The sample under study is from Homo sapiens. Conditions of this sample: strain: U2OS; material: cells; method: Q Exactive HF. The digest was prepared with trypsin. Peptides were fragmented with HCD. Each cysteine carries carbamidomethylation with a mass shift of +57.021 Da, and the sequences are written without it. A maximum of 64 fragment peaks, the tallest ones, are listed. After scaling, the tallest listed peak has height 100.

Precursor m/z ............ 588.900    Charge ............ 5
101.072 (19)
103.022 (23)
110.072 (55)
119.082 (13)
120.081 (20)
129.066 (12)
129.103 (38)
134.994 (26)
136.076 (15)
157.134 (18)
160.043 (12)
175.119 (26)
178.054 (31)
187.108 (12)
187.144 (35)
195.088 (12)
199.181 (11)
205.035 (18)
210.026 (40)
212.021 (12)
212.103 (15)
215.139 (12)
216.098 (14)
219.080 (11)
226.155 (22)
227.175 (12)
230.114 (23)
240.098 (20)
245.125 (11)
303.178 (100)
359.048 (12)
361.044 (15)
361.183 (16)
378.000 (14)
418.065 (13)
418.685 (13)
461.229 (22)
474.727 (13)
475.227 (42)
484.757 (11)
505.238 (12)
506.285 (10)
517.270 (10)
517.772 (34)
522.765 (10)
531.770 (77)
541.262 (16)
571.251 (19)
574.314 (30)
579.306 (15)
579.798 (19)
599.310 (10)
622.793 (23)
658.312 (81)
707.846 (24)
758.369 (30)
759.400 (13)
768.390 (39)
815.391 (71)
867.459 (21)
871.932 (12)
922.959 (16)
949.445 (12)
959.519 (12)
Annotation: 175.119 y1 +R; 303.178 y2 +Q; 505.238 y4 +SD; 541.262 y9^2+; 622.793 y10^2+ +Y; 658.312 y11^2+ +A; 707.846 y12^2+ +V; 758.369 y13^2+ +T; 815.391 y14^2+ +N; 871.932 y15^2+ +I; 226.155 b2 +KP; 768.390 b7; 867.459 b8 +V; 484.757 b9^2+ +T; 599.310 b11^2+ +QT; 101.072 imm. Q; 110.072 imm. H; 136.076 imm. Y
Leading candidate: KPKPDSDVTQTINTVAYHARPDSDQR isolated at M+1, 0.90
Theoretical neutral mass: 2938.4533 Da | Bond coverage: 14 of 25 | Source protein: BRCA1-associated RING domain protein 1 (BARD1, Q99728) | Stretches of unproven order: K1-P2, K3-D7, Q10-T11, H18-D22, S23-D24